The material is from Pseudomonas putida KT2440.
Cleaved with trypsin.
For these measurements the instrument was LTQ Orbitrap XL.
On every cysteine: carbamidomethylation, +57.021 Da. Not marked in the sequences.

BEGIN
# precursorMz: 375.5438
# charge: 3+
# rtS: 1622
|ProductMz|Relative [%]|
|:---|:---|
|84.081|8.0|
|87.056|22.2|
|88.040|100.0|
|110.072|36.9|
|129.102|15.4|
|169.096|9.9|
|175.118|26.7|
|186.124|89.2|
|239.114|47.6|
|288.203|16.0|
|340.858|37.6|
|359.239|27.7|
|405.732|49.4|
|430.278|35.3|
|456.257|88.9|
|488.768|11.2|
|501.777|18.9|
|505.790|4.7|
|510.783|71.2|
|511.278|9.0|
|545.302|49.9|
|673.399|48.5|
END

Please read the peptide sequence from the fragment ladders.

The precursor at m/z 375.5438 with charge 3+ has a neutral mass of 1123.610 Da.

Reading from the C-terminal end, the y series starts at water plus a proton (19.018):
y1 175.118: +156.100 = R
y2 288.203: +113.085 = L/I
y3 359.239: +71.036 = A
y4 430.278: +71.039 = A
y5 545.302: +115.024 = D
y6 673.399: +128.097 = K
Final y -> MH+: 451.22 = a gap, left open

What the steps support is (451.22 Da)KDAALR; they leave the rest open. I and L are not distinguished.

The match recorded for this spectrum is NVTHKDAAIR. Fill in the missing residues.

NVTH accounts for the 451.22 gap (calc. 451.218).
The peptide's calculated mass is 1123.610 Da.

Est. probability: 99%
Annotation: 84.081 imm. K-NH3 | 87.056 a1 | 88.040 imm. D | 110.072 imm. H | 175.118 y1 | 186.124 a2 | 239.114 int. TH | 288.203 y2 | 359.239 y3 | 405.732 y7^2+ | 430.278 y4 | 456.257 y8^2+ | 505.790 y9^2+ | 545.302 y5 | 673.399 y6